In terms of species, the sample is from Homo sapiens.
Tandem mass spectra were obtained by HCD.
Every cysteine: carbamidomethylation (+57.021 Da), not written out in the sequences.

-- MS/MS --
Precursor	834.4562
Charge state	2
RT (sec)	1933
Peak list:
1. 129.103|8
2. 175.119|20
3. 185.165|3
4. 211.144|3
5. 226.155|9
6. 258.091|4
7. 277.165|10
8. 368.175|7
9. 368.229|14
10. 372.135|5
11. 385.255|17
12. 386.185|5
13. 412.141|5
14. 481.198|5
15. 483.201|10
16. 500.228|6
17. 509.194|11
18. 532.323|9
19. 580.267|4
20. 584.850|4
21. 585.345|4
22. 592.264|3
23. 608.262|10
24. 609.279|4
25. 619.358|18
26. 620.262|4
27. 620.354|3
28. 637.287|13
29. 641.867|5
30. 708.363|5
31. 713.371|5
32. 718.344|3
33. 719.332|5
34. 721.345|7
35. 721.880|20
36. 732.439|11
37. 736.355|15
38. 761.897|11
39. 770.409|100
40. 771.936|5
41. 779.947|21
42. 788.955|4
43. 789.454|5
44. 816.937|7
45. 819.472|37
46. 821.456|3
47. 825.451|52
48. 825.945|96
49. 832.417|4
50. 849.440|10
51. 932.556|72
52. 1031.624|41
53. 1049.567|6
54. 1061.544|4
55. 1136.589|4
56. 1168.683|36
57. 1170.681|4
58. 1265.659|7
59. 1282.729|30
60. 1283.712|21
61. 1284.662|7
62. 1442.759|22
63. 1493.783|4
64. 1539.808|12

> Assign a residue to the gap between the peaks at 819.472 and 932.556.
The gap is 113.084, which matches leucine or isoleucine (L/I), residue mass 113.084.

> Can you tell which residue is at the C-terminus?
Residue: arginine (R).

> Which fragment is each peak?
y1 +R: 175.119
y3 +PI: 385.255
y4 +F: 532.323
y5 +S: 619.358
y6 +L: 732.439
y7 +S: 819.472
y8 +L: 932.556
y9 +V: 1031.624
y10 +H: 1168.683
y10^2: 584.850
y11 +N: 1282.729
y11^2: 641.867
y12 +C: 1442.759
y12^2: 721.880
y13 +P: 1539.808
y13^2: 770.409
b2 +KP: 226.155
b3 +C: 386.185
b4 +N: 500.228
b5 +H: 637.287
b6 +V: 736.355
b7 +L: 849.440
b10 +SLS: 1136.589
b13 +FPI: 1493.783
y3-NH3: 368.229
y12-NH3^2: 713.371
y13-NH3^2: 761.897
b3-H2O: 368.175
b4-NH3: 483.201
b5-NH3: 620.262
b6-H2O: 718.344
b6-NH3: 719.332
b7-NH3: 832.417
a6: 708.363
p-H2O^2: 825.451
p-NH3^2: 825.945
internal-PI: 211.144
internal-PC: 258.091
internal-PCN: 372.135
internal-CNH: 412.141
internal-PCNH: 509.194
internal-PCNHV: 608.262
internal-PCNHVL: 721.345

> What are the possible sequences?
KPCNHVLSLSFPIR
Estimated confidence: high, 99%

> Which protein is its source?
Glutamate dehydrogenase 2, mitochondrial (GLUD2, P49448), residues 110 to 123 (shared; other genes: 1).

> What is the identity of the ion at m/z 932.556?
m/z 932.556 is assigned as y8, that is, the last 8 residues (LSLSFPIR), charge 1+.